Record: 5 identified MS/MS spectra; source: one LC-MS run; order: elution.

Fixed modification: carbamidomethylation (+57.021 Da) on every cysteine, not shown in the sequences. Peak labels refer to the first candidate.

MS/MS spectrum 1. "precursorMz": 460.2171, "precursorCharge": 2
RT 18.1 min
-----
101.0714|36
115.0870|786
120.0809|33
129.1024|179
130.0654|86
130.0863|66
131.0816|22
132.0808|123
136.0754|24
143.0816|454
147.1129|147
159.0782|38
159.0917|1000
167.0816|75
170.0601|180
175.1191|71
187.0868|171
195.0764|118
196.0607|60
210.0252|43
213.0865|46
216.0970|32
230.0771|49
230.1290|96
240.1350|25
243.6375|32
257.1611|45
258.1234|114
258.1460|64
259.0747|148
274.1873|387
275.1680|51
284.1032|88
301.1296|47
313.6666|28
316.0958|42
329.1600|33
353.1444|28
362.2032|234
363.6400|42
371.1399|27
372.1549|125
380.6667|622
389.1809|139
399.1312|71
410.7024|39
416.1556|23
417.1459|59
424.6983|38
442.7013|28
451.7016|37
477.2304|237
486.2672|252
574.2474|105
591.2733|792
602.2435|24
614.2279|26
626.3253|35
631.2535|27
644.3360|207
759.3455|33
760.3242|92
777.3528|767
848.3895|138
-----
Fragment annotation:
147.1129,y1+
275.1680,y2+
362.2032,y3+
477.2304,y4+
591.2733,y5+
777.3528,y6+
389.1809,y6++
848.3895,y7+
424.6983,y7++
143.0816,b2+
329.1600,b3+
129.1024,y1-H2O+
130.0863,y1-NH3+
257.1611,y2-H2O+
258.1460,y2-NH3+
574.2474,y5-NH3+
759.3455,y6-H2O+
760.3242,y6-NH3+
380.6667,y6-NH3++
115.0870,a2+
451.7016,precursor-NH3++
216.0970,internal SQ
230.0771,internal ND
230.1290,internal AW-CO
258.1234,internal AW
301.1296,internal WN
416.1556,internal WND
101.0714,immonium Q
159.0917,immonium W
Candidate: AAWNDSQK
Certainty: 99%
Elemental formula: C39H58N12O14

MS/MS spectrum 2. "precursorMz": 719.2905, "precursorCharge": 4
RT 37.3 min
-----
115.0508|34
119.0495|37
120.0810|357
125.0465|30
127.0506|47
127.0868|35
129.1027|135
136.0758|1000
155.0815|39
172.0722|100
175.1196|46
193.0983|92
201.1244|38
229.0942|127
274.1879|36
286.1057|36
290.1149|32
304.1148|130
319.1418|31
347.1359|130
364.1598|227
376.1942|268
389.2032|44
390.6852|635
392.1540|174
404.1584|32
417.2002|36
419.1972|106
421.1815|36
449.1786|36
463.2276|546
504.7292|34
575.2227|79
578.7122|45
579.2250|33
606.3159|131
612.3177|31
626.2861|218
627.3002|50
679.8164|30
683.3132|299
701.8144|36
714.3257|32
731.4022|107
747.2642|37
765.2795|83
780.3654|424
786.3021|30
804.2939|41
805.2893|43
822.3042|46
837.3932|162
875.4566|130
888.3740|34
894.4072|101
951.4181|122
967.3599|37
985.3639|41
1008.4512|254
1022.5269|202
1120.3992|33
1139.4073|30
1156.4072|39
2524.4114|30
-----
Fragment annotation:
175.1196,y1+
376.1942,y4+
463.2276,y5+
626.2861,y6+
683.3132,y7+
780.3654,y8+
390.6852,y8++
837.3932,y9+
419.1972,y9++
894.4072,y10+
1008.4512,y12+
504.7292,y12++
888.3740,y20++
115.0508,b2+
172.0722,b3+
229.0942,b4+
392.1540,b5+
449.1786,b6+
765.2795,b10+
822.3042,b11+
985.3639,b12+
575.2227,b8-H2O+
747.2642,b10-H2O+
804.2939,b11-H2O+
967.3599,b12-H2O+
1139.4073,b14-NH3+
364.1598,a5+
421.1815,a6+
127.0868,internal GP-CO
155.0815,internal GP
319.1418,internal NGF
120.0810,immonium F
136.0758,immonium Y
Candidate: GGGGYGGSGDGYNGFGNDGGYGGGGPGYSGGSR
Certainty: 99%
Elemental formula: C119H160N38O47

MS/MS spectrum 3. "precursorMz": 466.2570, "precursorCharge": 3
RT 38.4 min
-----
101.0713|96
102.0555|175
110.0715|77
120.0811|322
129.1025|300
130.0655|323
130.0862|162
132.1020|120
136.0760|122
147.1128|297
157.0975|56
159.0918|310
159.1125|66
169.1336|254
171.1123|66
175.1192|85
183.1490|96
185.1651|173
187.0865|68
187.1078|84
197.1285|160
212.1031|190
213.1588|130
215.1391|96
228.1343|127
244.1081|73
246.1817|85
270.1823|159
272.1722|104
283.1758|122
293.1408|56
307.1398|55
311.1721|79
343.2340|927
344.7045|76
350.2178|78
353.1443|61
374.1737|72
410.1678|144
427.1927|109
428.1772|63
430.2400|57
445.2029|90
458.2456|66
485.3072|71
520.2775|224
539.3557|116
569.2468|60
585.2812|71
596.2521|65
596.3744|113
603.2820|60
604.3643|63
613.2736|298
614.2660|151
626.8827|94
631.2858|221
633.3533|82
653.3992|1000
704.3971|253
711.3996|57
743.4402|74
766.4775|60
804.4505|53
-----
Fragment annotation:
147.1128,y1+
246.1817,y2+
343.2340,y3+
539.3557,y5+
270.1823,y5++
596.3744,y6+
653.3992,y7+
766.4775,y8+
445.2029,b5+
631.2858,b6+
129.1025,y1-H2O+
130.0862,y1-NH3+
212.1031,b2-H2O+
427.1927,b5-H2O+
428.1772,b5-NH3+
613.2736,b6-H2O+
614.2660,b6-NH3+
101.0713,a1+
169.1336,internal PV-CO
171.1123,internal IG
197.1285,internal PV
228.1343,internal IGG
244.1081,internal GW
311.1721,internal GGPV
159.0918,immonium W
Candidate: QTGTGWIGGPVPVK
Certainty: 99%
Elemental formula: C64H101N17O18

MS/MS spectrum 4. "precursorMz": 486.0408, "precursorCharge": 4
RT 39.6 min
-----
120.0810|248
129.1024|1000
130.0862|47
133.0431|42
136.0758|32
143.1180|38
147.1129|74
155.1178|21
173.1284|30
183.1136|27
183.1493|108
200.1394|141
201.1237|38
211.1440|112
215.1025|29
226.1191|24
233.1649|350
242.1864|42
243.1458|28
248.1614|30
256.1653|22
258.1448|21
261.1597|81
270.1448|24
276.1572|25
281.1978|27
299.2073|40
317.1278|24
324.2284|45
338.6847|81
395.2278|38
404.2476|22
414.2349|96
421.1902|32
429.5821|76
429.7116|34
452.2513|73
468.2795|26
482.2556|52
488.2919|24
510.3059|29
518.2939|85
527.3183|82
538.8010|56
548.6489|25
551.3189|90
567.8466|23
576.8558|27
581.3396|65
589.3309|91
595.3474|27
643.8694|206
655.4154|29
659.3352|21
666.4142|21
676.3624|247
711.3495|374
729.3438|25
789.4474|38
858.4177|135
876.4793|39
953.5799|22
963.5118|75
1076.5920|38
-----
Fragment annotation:
147.1129,y1+
276.1572,y2+
404.2476,y3+
518.2939,y4+
589.3309,y5+
676.3624,y6+
338.6847,y6++
789.4474,y7+
395.2278,y7++
876.4793,y8+
963.5118,y9+
482.2556,y9++
1076.5920,y10+
538.8010,y10++
595.3474,y11++
643.8694,y12++
429.5821,y12+++
581.3396,y16+++
468.2795,y17++++
200.1394,b2+
299.2073,b3+
414.2349,b4+
527.3183,b5+
655.4154,b6+
576.8558,b11++
129.1024,y1-H2O+
130.0862,y1-NH3+
258.1448,y2-H2O+
659.3352,y6-NH3+
183.1136,b2-NH3+
281.1978,b3-H2O+
567.8466,b11-H2O++
324.2284,internal PLL
Candidate: AKVDLKPLLSSLSANKEK
Certainty: 99%
Elemental formula: C86H153N23O27

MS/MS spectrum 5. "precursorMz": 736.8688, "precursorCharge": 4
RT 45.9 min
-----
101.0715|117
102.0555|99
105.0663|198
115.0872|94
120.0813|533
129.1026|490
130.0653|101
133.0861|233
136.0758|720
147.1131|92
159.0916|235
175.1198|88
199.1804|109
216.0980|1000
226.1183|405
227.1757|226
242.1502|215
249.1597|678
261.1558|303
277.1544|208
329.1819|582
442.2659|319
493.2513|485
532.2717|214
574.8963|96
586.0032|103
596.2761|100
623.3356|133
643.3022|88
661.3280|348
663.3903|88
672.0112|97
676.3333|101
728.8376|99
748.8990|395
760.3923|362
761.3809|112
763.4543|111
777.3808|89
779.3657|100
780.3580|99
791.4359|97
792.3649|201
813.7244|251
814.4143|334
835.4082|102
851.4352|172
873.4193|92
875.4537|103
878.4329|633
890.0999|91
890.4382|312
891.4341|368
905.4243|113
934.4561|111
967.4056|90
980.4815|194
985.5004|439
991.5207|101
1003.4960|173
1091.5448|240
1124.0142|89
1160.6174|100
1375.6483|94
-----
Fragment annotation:
147.1131,y1+
261.1558,y2+
532.2717,y5+
661.3280,y6+
760.3923,y7+
985.5004,y9+
493.2513,y9++
890.0999,y24+++
277.1544,b2+
891.4341,b7+
980.4815,b17++
129.1026,y1-H2O+
643.3022,y6-H2O+
777.3808,y14-NH3++
873.4193,b7-H2O+
249.1597,a2+
101.0715,immonium Q
102.0555,immonium E
136.0758,immonium Y
Candidate: YLLDRDDPSDALSKELQPQVEGVDNK
Certainty: 90%
Elemental formula: C126H202N34O47

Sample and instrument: The sample is from Homo sapiens. The digesting enzyme was trypsin. Peptide fragmentation: HCD.